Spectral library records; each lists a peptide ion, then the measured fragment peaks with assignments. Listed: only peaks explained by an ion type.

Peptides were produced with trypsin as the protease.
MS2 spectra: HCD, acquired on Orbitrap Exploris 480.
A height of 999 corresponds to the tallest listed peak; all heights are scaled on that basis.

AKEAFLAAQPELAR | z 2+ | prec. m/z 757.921
120.081	32	F immonium
175.119	92	y1
183.113	30	b2-NH3
200.139	343	b2
201.087	31	EA internal
246.156	42	y2
311.171	101	b3-H2O
329.182	233	b3
348.154	94	EAF internal
359.240	58	y3
372.223	25	a4
383.195	19	b4-NH3
400.219	174	b4
403.235	20	AFLA internal
461.239	48	EAFL internal
476.251	42	KEAF internal
519.291	82	a5
547.287	175	b5
568.309	31	y5-NH3
585.335	456	y5
632.377	74	a6
660.371	232	b6
696.373	30	y6-NH3
703.409	35	a7
713.394	278	y6
722.406	52	y13++
731.408	181	b7
784.430	622	y7
802.446	118	b8
855.467	999	y8
930.503	131	b9
968.552	717	y9
1115.620	538	y10
1186.657	410	y11
1297.694	22	y12-H2O
1315.699	437	y12
Chance of being right: 99%

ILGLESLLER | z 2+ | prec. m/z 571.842
102.055	63	E immonium
143.118	46	LG-CO internal
171.112	44	LG internal
173.129	25	SL-CO internal
175.119	102	y1
199.180	520	a2
201.123	64	SL internal
227.175	224	b2
243.134	24	LE internal
284.196	158	b3
417.246	29	y3
617.363	143	y5
746.404	261	y6
916.509	999	y8
1029.591	188	y9
Chance of being right: 99%

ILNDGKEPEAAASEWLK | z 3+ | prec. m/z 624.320
102.055	41	E immonium
115.087	42	AA-CO internal
129.102	249	y1-H2O
130.086	46	y1-NH3
143.081	40	AA internal
147.113	139	y1
159.092	91	W immonium
186.123	128	GK internal
199.180	999	a2
214.118	90	AAA internal
227.102	34	EP internal
227.175	373	b2
228.134	38	LN internal
230.077	88	ND internal
260.196	65	y2
301.149	35	DGK internal
315.165	36	GKE internal
415.194	67	NDGK internal
430.192	57	DGKE internal
446.276	79	y3
551.284	41	y10++
575.319	41	y4
662.351	168	y5
708.360	69	y13++
733.387	243	y6
765.875	59	y14++
804.424	198	y7
813.893	41	y15-H2O++
814.385	76	y15-NH3++
822.895	320	y15++
875.461	158	y8
879.438	138	y16++
1004.506	45	y9
1101.555	590	y10
1212.593	34	y11-H2O
1230.598	158	y11
Chance of being right: 99%